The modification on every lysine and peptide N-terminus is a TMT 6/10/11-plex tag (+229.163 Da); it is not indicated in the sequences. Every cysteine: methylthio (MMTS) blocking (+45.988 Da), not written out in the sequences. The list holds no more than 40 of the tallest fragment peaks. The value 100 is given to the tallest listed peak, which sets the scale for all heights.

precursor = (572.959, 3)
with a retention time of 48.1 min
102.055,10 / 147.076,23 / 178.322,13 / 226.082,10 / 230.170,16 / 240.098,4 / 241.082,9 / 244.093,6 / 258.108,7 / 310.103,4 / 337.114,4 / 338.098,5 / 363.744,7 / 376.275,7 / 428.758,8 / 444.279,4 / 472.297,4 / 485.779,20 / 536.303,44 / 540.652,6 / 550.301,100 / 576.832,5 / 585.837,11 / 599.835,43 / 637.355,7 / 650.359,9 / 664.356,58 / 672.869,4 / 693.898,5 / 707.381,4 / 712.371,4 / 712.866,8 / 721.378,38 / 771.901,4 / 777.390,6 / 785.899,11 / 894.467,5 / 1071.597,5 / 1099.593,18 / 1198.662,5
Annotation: imm. E = 102.055 | y1 = 147.076 | internal EN-H2O = 226.082 | tag ion = 230.170 | internal EN = 244.093 | y2-H2O = 258.108 | b5²⁺ = 428.758 | b6²⁺ = 485.779 | b7²⁺ = 550.301 | b8²⁺ = 599.835 | b9²⁺ = 664.356 | b10-H2O²⁺ = 712.371 | b10-NH3²⁺ = 712.866 | b10²⁺ = 721.378 | b11-NH3²⁺ = 777.390 | b11²⁺ = 785.899 | a7 = 1071.597 | b7 = 1099.593 | b8 = 1198.662
Peptide: VRELENEVENEQ [0.99]
Intensity explained: 70%
Bond coverage: 7 of 11
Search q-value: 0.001
Measured neutral mass: 1715.855 Da

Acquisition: Sampled organism(s): Mus musculus. Cleavage enzyme: trypsin. Measurements were performed with Orbitrap Fusion Lumos as the instrument.